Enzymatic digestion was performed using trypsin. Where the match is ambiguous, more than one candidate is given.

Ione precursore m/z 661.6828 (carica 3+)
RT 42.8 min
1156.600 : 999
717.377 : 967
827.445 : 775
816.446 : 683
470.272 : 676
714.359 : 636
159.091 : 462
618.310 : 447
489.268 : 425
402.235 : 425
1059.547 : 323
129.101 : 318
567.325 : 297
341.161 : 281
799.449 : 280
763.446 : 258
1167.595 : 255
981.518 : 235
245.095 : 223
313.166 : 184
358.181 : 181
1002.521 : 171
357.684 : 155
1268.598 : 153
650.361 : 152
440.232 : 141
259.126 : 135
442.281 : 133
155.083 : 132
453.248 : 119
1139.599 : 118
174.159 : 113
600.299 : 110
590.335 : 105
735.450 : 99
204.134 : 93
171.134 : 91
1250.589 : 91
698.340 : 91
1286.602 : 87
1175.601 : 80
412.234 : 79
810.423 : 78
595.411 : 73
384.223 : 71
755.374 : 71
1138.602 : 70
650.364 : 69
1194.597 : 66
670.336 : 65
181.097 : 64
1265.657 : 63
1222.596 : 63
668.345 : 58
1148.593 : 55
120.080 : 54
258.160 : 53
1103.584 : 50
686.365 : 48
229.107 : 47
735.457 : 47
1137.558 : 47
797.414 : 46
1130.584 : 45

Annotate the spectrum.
[(204.13, "y2 +GK"), (402.24, "y4 +PT"), (489.27, "y5 +S"), (618.31, "y6 +E"), (717.38, "y7 +V"), (816.45, "y8 +V"), (1002.52, "y9 +W"), (1059.55, "y10 +G"), (1156.60, "y11 +P"), (470.27, "b5"), (567.33, "b6 +P"), (714.36, "b7 +M[+15.9949]"), (357.68, "b7^2"), (827.45, "b8 +I"), (981.52, "b10 +PG"), (1167.60, "b11 +W"), (129.10, "y1-18"), (384.22, "y4-18"), (600.30, "y6-18"), (453.25, "b5-17"), (650.36, "b7-64"), (763.45, "b8-64"), (810.42, "b8-17"), (442.28, "a5"), (686.37, "a7"), (799.45, "a8"), (1139.60, "a11"), (155.08, "int PG"), (245.10, "int PM[+15.9949]"), (341.16, "int PGW"), (358.18, "int IPM[+15.9949]"), (440.23, "int PGWV"), (668.35, "int PGWVVE"), (159.09, "imm W")]

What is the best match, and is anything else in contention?
KGGNIPM[+15.9949]IPGWVVESPTGK, 0.99

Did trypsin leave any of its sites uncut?
1, C-terminal to K1.

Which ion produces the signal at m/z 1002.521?
Ion y9 is the peak at m/z 1002.521: the last 9 residues (WVVESPTGK), charge 1+.